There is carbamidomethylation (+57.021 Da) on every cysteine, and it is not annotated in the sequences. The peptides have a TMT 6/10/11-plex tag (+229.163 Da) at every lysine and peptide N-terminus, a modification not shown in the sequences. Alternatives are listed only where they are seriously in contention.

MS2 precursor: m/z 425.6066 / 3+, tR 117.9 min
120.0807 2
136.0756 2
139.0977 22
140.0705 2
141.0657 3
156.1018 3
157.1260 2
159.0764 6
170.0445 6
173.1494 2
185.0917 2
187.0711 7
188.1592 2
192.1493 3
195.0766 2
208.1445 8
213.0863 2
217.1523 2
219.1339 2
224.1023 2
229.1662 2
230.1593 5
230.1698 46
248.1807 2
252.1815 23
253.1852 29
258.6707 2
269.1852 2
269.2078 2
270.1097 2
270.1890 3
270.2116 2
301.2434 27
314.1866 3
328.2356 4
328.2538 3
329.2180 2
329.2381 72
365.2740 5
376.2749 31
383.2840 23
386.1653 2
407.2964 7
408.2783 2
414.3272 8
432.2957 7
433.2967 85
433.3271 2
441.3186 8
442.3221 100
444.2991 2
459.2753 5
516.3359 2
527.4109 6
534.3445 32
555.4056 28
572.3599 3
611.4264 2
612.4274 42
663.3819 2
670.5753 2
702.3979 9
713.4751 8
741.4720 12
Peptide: VLLGETGK
Certainty: 0.99
Alternatives: nothing close
Chemical formula: C52[13C]8H105N11[15N]2O16
Backbone bonds with an ion: 7 of 7
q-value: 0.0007
Protein: Small ribosomal subunit protein uS17 (RPS11, P62280)
Observed mass: 1273.798 Da
Fragment annotation: 141.0657 internal-TG-H2O | 159.0764 internal-TG | 187.0711 internal-GE | 217.1523 y2^2+ | 230.1698 cleaved tag | 258.6707 y3-H2O^2+ | 301.2434 a1 | 329.2381 b1 | 376.2749 y1 | 414.3272 a2 | 433.2967 y2 | 442.3221 b2 | 516.3359 y3-H2O | 527.4109 a3 | 534.3445 y3 | 555.4056 b3 | 612.4274 b4 | 663.3819 y4 | 702.3979 y5-H2O | 713.4751 a5 | 741.4720 b5

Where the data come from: In terms of species, the sample is from Homo sapiens. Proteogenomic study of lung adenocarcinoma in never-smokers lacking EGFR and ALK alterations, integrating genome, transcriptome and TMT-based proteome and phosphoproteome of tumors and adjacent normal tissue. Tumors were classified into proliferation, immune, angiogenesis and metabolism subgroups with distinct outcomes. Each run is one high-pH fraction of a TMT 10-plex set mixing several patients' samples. Sample details: material: lung tissue; clinical group: never-smoker lung adenocarcinoma without EGFR or ALK alteration; extract: tryptic peptides, high-pH reversed-phase fraction, global proteome; fraction: 12. Proteolytic enzyme: trypsin. For these measurements the instrument was Q Exactive and fragmentation was done by HCD.